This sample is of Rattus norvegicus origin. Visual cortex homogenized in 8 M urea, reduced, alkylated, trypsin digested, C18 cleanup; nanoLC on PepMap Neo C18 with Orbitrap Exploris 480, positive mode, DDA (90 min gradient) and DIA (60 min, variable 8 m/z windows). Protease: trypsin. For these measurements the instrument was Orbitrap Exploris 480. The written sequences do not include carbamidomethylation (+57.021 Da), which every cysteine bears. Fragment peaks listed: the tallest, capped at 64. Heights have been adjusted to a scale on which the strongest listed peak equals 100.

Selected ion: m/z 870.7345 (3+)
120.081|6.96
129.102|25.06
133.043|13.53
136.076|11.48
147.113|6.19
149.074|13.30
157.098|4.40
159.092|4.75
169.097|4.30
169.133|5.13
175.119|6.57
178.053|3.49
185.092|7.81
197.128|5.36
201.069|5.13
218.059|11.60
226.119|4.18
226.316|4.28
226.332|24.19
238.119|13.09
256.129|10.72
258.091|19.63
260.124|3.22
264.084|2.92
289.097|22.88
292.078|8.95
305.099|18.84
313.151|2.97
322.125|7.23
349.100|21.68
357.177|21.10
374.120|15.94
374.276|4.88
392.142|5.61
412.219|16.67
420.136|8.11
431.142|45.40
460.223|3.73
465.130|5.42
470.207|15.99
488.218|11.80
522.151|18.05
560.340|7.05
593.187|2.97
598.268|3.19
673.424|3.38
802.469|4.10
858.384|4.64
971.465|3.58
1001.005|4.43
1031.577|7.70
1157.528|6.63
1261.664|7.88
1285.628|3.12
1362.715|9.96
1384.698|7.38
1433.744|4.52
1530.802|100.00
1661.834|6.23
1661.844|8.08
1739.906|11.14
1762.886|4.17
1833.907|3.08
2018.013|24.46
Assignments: y1 (147.113), y3 (374.276), y5 (560.340), y6 (673.424), y7 (802.469), y9 (1031.577), y11 (1261.664), y12 (1362.715), y13 (1433.744), y14 (1530.802), y15 (1661.844), y16 (1762.886), y19 (2018.013), b2 (305.099), b3 (465.130), b4 (522.151), b5 (593.187), y1-H2O (129.102), y19-NH3(2+) (1001.005), GAP internal (226.119), APS-H2O internal (238.119), APS internal (256.129), SAT internal (260.124), CGA internal (289.097), GAPS internal (313.151), MCG internal (349.100), PSAT internal (357.177), MCGA internal (420.136), PSATM internal (488.218), immonium C(cam) (133.043)
Suggested sequence: (+42.01)-MMCGAPSATMPATTETQEIADKVK
Posterior probability: 0.99
Calculated monoisotopic mass: 2609.1845 Da
Explained intensity: 56%
Cleavages seen: 16 of 23
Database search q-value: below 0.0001
From protein: Cystatin-B (Cstb, P01041)
Position in protein: 1-24
Taxon: Rattus norvegicus
Observed mass: 2609.182 Da